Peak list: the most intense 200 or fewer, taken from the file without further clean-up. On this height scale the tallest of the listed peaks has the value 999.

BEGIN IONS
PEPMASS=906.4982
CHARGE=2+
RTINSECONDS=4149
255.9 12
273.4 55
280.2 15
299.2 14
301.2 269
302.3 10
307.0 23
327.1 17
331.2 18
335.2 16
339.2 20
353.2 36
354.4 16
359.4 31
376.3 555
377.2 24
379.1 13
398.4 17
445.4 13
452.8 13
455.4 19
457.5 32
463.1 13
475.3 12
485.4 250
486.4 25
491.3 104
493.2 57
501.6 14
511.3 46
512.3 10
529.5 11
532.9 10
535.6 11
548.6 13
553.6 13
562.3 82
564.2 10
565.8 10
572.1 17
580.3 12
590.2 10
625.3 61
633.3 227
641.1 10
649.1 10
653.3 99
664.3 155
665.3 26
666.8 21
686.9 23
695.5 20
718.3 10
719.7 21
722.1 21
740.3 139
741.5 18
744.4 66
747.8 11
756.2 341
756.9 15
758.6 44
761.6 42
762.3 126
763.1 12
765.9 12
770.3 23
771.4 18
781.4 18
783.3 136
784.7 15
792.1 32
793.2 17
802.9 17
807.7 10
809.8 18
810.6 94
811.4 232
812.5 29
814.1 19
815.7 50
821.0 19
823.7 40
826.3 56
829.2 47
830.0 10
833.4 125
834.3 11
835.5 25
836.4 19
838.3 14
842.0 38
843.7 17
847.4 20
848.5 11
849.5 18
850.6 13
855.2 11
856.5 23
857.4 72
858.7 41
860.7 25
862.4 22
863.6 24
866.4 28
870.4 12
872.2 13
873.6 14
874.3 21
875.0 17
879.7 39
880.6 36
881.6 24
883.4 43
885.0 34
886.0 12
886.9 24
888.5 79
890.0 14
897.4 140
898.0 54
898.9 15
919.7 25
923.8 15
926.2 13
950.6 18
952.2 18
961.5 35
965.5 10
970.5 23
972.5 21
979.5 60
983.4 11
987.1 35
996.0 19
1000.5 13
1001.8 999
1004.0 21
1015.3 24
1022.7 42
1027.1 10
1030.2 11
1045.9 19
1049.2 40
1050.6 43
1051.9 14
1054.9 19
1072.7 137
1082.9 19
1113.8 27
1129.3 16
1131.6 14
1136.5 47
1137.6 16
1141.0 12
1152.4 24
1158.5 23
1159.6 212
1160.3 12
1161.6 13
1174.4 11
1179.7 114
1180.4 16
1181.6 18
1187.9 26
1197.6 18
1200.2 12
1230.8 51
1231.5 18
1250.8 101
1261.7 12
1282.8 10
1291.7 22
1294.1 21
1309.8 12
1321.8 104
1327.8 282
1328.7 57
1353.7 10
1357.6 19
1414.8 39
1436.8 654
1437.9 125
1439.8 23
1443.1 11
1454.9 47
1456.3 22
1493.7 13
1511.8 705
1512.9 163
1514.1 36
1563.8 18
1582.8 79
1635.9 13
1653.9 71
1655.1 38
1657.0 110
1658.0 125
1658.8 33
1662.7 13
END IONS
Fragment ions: 376.3 is y1 +K[TMT6plex]; 491.3 is y2 +D; 562.3 is y3 +A; 633.3 is y4 +A; 762.3 is y5 +E; 833.4 is y6 +A; 1001.8 is y8 +PA; 1072.7 is y9 +A; 1159.6 is y10 +S; 1230.8 is y11 +A; 1327.8 is y12 +P; 664.3 is y12(2+); 1414.8 is y13 +S; 1511.8 is y14 +P; 756.2 is y14(2+); 301.2 is b1 +[TMT6plex]-A; 485.4 is b3 +PS; 653.3 is b5 +PA; 740.3 is b6 +S; 811.4 is b7 +A; 1050.6 is b10 +PAA; 1179.7 is b11 +E; 1250.8 is b12 +A; 1321.8 is b13 +A; 1436.8 is b14 +D; 359.4 is y1-NH3; 744.4 is y5-H2O; 961.5 is b9-H2O; 1022.7 is a10; 897.4 is p-H2O(2+); 377.2 is y1+i; 486.4 is b3+i; 763.1 is y5+i; 812.5 is b7+i; 834.3 is y6+i; 1328.7 is y12+i; 1437.9 is b14+i; 1512.9 is y14+i
Putative IDs:
1. [TMT6plex]-APSPASAPAAEAADK[TMT6plex]: 0.99
Mods: a TMT 6/10/11-plex tag on the N-terminus and a TMT 6/10/11-plex tag on K15
Elemental formula: C73[13C]8H132N18[15N]2O26
Theoretical neutral mass: 1810.9831 Da
Precursor error: -0.7 ppm
Intensity explained: 63%
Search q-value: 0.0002
Source protein: DExH-box ATP-dependent RNA helicase DExH11 (PAPYR_3810, A0ABQ8UNQ2)
Residues: 214-228
Taxon: Paratrimastix pyriformis
Observed mass: 1810.982 Da
Order not fixed by the main ion series: P8-A9

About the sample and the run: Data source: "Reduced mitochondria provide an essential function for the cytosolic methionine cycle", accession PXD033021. The biological source of the sample is Paratrimastix pyriformis. Recorded for this sample: material: cells; tmt channels: differential centrifugation subcellular fractions (LOPIT). The proteins underwent trypsin digestion. The peptide ions were fragmented by CID; the mass spectrometer was Orbitrap Fusion. Expect fragment mass errors of up to 0.5 m/z.